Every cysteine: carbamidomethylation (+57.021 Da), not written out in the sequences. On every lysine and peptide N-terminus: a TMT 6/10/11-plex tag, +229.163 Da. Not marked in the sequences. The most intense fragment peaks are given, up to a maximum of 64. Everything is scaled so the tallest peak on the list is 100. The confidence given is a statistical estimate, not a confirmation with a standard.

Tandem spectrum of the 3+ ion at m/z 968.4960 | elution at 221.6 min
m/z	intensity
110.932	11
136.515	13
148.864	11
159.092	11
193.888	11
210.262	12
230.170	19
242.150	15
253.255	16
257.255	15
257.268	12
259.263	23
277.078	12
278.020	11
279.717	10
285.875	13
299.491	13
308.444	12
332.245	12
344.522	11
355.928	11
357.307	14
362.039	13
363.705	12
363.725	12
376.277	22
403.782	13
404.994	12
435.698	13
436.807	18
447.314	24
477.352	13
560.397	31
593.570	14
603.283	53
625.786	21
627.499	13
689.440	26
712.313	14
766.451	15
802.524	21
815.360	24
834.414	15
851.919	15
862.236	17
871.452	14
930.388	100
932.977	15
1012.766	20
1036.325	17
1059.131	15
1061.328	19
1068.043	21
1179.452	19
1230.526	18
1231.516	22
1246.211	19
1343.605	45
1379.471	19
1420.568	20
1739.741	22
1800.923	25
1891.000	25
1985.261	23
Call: EEDPDDVSNLQLAWEMLELAK
Assignment confidence: high, 99%
Molecular formula: C122[13C]8H205N27[15N]2O43S; Precursor mass error: -0.5 ppm; Backbone bonds with an ion: 10 of 20; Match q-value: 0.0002; Protein's organism: Mytilus galloprovincialis; Neutral mass: 2902.466 Da; Order taken from the database: E1-D3, P4-D5, V7-N9, Q11-M16
Fragment assignments:
b6: 930.388
b3: 603.283
b10: 1343.605
y3: 560.397
y4: 689.440
y2: 447.314
b5: 815.360
y1: 376.277
y5: 802.524
tag ion: 230.170
b9: 1230.526
imm(W): 159.092

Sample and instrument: The origin of the sample is Mytilus galloprovincialis. Sample conditions: material: oocytes; multiplexed conditions: seawater control, DMSO 1.5 M, ethylene glycol 1.5 M, each cryoprotectant with flash freezing or monitored slow freezing; fraction: 5. The peptides result from digestion with trypsin. Measurements were performed with LTQ Orbitrap Elite as the instrument.